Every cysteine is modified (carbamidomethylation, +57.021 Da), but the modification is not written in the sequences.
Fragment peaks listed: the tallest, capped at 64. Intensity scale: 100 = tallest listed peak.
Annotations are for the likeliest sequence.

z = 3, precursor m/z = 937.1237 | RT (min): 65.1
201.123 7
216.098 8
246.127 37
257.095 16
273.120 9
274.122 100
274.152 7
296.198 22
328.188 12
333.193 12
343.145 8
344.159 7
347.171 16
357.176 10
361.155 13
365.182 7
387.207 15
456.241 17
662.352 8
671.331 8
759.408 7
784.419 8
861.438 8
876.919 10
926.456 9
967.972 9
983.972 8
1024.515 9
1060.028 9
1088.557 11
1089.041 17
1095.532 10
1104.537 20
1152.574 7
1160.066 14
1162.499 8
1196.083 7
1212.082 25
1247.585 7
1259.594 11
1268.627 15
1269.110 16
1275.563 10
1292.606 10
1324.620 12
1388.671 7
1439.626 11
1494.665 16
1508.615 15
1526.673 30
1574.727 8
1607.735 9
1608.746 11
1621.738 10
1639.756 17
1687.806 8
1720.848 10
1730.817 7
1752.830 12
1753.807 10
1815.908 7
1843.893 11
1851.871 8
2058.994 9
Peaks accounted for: none
ID: no reliable match
Neutral mass: 2808.349 Da

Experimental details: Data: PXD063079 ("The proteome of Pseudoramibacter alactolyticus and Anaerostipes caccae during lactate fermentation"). Organisms in this study: Anaerostipes caccae and Pseudoramibacter alactolyticus. The sample: material: cells; time: mid-exponential phase. The digestion used trypsin. The instrument in this experiment was Q Exactive; ions were fragmented by HCD.